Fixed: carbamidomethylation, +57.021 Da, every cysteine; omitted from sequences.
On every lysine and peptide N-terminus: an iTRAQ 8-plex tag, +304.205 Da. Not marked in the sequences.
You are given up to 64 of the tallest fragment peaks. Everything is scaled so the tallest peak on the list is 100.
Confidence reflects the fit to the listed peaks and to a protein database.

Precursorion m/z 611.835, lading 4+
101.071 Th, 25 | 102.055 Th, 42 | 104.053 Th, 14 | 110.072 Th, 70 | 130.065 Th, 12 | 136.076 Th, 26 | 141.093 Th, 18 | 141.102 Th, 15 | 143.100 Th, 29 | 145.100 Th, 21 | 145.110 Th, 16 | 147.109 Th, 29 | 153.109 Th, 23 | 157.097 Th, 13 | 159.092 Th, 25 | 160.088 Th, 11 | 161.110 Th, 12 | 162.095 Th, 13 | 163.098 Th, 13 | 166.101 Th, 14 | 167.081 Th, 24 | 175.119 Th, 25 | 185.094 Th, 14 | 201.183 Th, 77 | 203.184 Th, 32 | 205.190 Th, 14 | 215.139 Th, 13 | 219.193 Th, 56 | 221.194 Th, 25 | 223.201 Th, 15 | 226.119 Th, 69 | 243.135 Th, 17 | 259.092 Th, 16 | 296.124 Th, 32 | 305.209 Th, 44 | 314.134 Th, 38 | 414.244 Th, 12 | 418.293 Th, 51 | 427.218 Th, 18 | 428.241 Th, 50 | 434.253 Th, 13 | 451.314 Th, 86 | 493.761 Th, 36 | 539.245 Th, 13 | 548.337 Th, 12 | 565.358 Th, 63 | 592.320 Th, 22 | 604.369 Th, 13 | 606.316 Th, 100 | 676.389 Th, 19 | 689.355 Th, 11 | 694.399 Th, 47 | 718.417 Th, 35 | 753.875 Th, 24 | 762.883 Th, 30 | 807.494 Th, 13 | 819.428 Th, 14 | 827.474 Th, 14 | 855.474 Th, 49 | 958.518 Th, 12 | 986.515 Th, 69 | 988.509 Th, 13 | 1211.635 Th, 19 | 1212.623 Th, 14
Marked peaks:
451.314 y1+
565.358 y2+
694.399 y3+
807.494 y4+
418.293 b1+
604.369 b2+
718.417 b3+
855.474 b4+
428.241 b4++
986.515 b5+
493.761 b5++
1211.635 b7+
606.316 b7++
762.883 b10++
819.428 b11++
548.337 y2-NH3+
676.389 y3-H2O+
689.355 b9-H2O++
753.875 b10-H2O++
988.509 b14-H2O++
958.518 a5+
215.139 int(EL-CO)
226.119 int(PQ)
243.135 int(EL)
296.124 int(PSE-H2O)
314.134 int(PSE)
427.218 int(PSEL)
539.245 int(PQPSE)
101.071 imm(Q)
102.055 imm(E)
104.053 imm(M)
110.072 imm(H)
159.092 imm(W)
305.209 cleaved tag
Candidates, best first:
1. LWNHMPQPSELLENK (confidence 0.99)
Share of listed intensity explained: 65%; Cleavages seen: 11 of 14; Source protein: Eukaryotic translation initiation factor 4E (PCOR1329_LOCUS41803, A0ABN9TS45); Observed mass: 2443.311 Da; Residues whose order the peaks leave open: P6-Q7, P8-E10

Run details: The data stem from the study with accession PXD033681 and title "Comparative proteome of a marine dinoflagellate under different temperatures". The sample derives from Prorocentrum donghaiense. Sample conditions: material: cells; medium: K medium in filtered seawater (30 psu); itraq mix: 19, 22, 25 and 28 °C, two biological replicates each. Enzymatic digestion was performed using trypsin. How were the spectra acquired? On Q Exactive, using HCD.